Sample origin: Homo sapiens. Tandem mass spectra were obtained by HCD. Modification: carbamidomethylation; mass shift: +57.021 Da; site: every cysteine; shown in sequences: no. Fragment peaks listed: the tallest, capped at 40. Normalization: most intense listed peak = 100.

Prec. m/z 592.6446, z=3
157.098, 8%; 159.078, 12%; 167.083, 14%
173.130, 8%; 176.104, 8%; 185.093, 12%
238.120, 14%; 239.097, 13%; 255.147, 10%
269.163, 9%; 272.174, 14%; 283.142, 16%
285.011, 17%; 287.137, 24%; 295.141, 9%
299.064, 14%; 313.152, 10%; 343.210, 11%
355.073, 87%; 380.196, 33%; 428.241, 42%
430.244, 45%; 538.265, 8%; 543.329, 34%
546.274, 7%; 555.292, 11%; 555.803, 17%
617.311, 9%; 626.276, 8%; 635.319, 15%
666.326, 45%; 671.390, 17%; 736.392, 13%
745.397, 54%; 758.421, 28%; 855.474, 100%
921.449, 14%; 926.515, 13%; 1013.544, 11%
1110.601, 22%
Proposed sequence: TGQPPGQPSAPSQLSAPR
P(correct): 99%
Molecular formula: C75H122N24O26 | Precursor mass error: +8.9 ppm | Bond coverage: 13 of 17 | Protein's organism: Homo sapiens | Stretches of unproven order: T1-G2, P4-G6, P17-R18
Explained peaks: {"855.474": "y8", "745.397": "y15^2+", "430.244": "y4", "666.326": "b7", "428.241": "y8^2+", "543.329": "y5", "380.196": "internal-GQPP", "758.421": "y7", "287.137": "b3", "1110.601": "y11", "555.803": "y11^2+", "671.390": "y6", "283.142": "internal-GQP", "921.449": "b10", "167.083": "internal-PS-H2O", "272.174": "y2", "926.515": "y9", "736.392": "y15-H2O^2+", "159.078": "b2", "185.093": "internal-PS", "1013.544": "y10", "343.210": "y3", "313.152": "internal-QPS", "255.147": "y2-NH3", "295.141": "internal-QPS-H2O", "157.098": "internal-PS-CO", "538.265": "b6"}